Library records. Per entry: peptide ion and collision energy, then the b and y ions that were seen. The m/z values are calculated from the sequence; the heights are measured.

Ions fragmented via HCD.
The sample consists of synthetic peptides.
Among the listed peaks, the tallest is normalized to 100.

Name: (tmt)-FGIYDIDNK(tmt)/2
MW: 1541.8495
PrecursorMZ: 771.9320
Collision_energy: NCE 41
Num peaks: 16
376.276 32 y1
377.239 49 b1
434.260 100 b2
490.319 89 y2
547.344 48 b3
605.346 25 y3
710.407 16 b4
718.430 28 y4
825.434 83 b5
833.457 13 y5
938.518 5 b6
996.520 11 y6
1053.545 19 b7
1109.604 2 y7
1166.625 7 y8
1167.588 6 b8

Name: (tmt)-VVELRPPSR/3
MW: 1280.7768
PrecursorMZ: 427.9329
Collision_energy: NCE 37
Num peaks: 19
175.119 37 y1
228.632 19 y4++
262.151 3 y2
306.682 4 y5++
329.239 40 b1
359.204 23 y3
363.224 78 y6++
413.771 27 b5++
427.746 2 y7++
428.307 25 b2
456.257 100 y4
462.297 7 b6++
477.280 11 y8++
554.340 10 b8++
557.350 74 b3
670.434 11 b4
725.442 1 y6
854.484 1 y7
953.553 2 y8

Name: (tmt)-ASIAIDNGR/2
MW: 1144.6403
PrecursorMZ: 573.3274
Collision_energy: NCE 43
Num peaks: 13
175.119 45 y1
232.140 13 y2
301.207 20 b1
346.183 100 y3
388.239 38 b2
461.210 7 y4
501.323 35 b3
572.361 64 b4
645.331 12 y6
685.445 9 b5
758.416 5 y7
800.472 25 b6
845.448 8 y8

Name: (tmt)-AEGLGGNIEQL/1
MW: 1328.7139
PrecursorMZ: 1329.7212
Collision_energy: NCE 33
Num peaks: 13
260.160 3 y2
301.207 27 b1
389.203 2 y3
430.250 49 b2
487.271 43 b3
600.355 53 b4
657.377 36 b5
714.398 27 b6
828.441 100 b7
900.479 2 y9
941.525 43 b8
1070.568 53 b9
1198.627 24 b10

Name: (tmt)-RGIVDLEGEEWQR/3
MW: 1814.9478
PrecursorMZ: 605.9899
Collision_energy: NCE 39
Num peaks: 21
175.119 12 y1
193.639 2 b1++
222.150 4 b2++
278.692 3 b3++
303.178 3 y2
328.226 4 b4++
385.740 100 b5++
442.282 5 b6++
489.257 8 y3
506.803 9 b7++
535.314 4 b8++
556.377 1 b3
599.835 6 b9++
618.299 5 y4
664.356 6 b10++
747.342 1 y5
770.472 4 b5
804.363 10 y6
933.406 4 y7
1046.490 5 y8
1161.517 1 y9

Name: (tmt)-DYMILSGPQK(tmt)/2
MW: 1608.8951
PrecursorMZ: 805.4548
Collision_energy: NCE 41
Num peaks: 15
345.197 81 b1
376.276 31 y1
508.260 76 b2
601.387 24 y3
639.301 100 b3
658.409 25 y4
745.441 28 y5
752.385 42 b4
858.525 15 y6
865.469 16 b5
952.501 7 b6
971.609 4 y7
1009.523 4 b7
1102.649 2 y8
1265.713 1 y9

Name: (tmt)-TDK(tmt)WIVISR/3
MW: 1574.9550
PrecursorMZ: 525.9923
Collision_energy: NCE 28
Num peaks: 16
175.119 74 y1
262.151 4 y2
331.218 7 b1
375.235 3 y3
402.255 23 b3++
446.245 49 b2
474.303 12 y4
495.295 42 b4++
551.837 78 b5++
565.866 100 y7++
587.388 10 y5
601.371 77 b6++
623.379 11 y8++
657.913 40 b7++
701.429 46 b8++
773.467 5 y6

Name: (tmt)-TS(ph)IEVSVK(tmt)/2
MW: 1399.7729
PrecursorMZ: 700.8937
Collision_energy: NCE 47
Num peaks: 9
331.218 47 b1
376.276 100 y1
475.344 27 y2
498.216 3 b2
562.376 50 y3
661.445 25 y4
740.343 3 b4
790.487 11 y5
903.571 3 y6

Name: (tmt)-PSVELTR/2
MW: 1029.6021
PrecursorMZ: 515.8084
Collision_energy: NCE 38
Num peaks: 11
175.119 100 y1
276.167 8 y2
389.251 43 y3
414.255 16 b2
513.323 31 b3
518.293 8 y4
617.362 5 y5
642.366 98 b4
704.394 13 y6
755.450 40 b5
856.498 29 b6

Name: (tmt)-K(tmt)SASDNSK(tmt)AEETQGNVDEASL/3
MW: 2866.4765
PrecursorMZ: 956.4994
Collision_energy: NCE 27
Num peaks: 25
132.102 2 y1
219.134 11 y2
290.171 4 y3
419.214 2 y4
474.282 23 b5++
534.241 2 y5
574.819 1 b7++
587.428 1 b1
633.309 1 y6
753.448 7 b8++
788.967 6 b9++
804.373 4 y8
853.488 10 b10++
860.434 100 y14++
918.009 13 b11++
932.432 2 y9
947.556 2 b5
968.533 10 b12++
1032.562 19 b13++
1061.073 5 b14++
1118.095 12 b15++
1167.629 14 b16++
1225.142 7 b17++
1289.664 6 b18++
1325.182 4 b19++

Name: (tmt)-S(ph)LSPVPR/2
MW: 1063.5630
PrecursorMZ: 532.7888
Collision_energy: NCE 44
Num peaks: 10
175.119 89 y1
234.650 2 y4++
272.172 100 y2
371.240 6 y3
397.169 24 b1
468.293 64 y4
555.325 32 y5
597.285 9 b3
668.409 29 y6
694.337 1 b4

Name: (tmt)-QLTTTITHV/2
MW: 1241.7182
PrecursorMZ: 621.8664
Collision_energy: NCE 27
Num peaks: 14
255.145 100 y2
356.193 52 y3
358.229 6 b1
469.277 4 y4
471.313 5 b2
563.327 92 b8++
570.325 2 y5
671.372 1 y6
673.408 8 b4
772.420 1 y7
774.456 21 b5
885.504 2 y8
887.540 31 b6
988.588 71 b7

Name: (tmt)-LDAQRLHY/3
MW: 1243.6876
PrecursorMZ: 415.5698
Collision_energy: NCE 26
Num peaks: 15
182.081 29 y1
319.140 10 y2
343.254 3 b1
358.696 1 y5++
394.214 21 y6++
407.243 45 b5++
458.281 40 b2
463.785 33 b6++
529.318 4 b3
532.314 100 b7++
588.325 7 y4
657.377 2 b4
716.384 2 y5
902.448 2 y7
926.562 2 b6

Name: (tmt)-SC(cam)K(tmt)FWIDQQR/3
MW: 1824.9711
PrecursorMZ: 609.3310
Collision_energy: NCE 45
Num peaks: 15
175.119 88 y1
303.178 10 y2
317.202 17 b1
417.749 34 b3++
431.236 100 y3
477.233 7 b2
491.283 36 b4++
546.263 16 y4
584.323 15 b5++
659.347 12 y5
698.378 18 b7++
826.437 12 b9++
834.491 3 b3
845.426 10 y6
992.495 13 y7